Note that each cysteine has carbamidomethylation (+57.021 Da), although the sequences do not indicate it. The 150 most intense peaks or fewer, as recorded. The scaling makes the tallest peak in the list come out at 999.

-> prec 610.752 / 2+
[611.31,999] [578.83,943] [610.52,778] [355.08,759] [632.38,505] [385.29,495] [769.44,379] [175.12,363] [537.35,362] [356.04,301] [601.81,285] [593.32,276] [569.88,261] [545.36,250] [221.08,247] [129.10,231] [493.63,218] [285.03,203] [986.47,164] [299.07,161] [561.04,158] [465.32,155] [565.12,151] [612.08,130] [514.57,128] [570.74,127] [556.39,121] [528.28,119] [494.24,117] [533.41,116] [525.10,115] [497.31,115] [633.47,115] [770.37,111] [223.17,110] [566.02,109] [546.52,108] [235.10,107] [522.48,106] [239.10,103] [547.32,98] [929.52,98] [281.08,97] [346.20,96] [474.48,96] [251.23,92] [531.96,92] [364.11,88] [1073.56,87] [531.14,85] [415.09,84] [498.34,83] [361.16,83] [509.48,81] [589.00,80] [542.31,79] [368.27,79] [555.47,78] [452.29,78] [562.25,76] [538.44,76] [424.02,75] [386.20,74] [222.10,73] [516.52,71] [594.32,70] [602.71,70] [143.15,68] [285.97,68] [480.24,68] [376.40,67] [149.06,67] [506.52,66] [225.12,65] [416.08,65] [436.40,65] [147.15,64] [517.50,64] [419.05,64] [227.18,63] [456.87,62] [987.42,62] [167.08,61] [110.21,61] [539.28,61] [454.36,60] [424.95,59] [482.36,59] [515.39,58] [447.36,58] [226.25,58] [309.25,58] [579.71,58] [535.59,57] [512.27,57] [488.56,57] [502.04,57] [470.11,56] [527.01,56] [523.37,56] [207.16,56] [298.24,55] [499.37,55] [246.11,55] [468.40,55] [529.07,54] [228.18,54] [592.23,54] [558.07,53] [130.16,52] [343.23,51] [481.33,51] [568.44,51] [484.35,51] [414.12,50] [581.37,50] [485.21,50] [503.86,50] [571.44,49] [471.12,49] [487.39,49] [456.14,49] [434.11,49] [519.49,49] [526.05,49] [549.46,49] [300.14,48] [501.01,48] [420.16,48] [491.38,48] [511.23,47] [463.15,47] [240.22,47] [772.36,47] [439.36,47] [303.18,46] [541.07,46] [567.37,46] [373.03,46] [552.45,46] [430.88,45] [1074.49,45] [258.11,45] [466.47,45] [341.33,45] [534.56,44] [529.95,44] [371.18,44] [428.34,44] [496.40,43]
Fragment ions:
175.12	y(1)
385.29	y(3)
545.36	y(4)
632.38	y(5)
769.44	y(6)
929.52	y(7)
465.32	y(7)++
986.47	y(8)
1073.56	y(9)
537.35	y(9)++
235.10	b(2)
452.29	b(4)
368.27	y(3)-NH3
434.11	b(4)-H2O
207.16	a(2)
528.28	y(4)-NH3 or y(9)-H2O++
601.81	precursor-H2O++
110.21	H immonium
386.20	y(3) M+1
546.52	y(4) M+1
633.47	y(5) M+1
770.37	y(6) M+1
987.42	y(8) M+1
1074.49	y(9) M+1
Likeliest peptide: M[+15.9949]SGCHSCPIR (99%)
Modified residues: oxidation on M1
Elemental formula: C46H77N17O16S3
Bonds covered: 8 of 9
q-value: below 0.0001
Protein match: Uncharacterized oxidoreductase YdhV (ydhV, P76192)
Protein's organism: Escherichia coli
Precursor neutral mass: 1219.489 Da
Stretches of unproven order: P8-I9

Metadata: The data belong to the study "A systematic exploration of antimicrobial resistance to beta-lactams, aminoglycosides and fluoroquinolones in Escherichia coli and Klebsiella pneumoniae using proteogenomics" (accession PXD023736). This sample is of Escherichia coli origin. The sample: material: cell pellet; medium: Mueller-Hinton II broth; time: overnight culture. For digestion, trypsin was used. Note that the data were acquired on Orbitrap Fusion Lumos with HCD fragmentation. Fragment masses are of low resolution, good to about 0.5 m/z.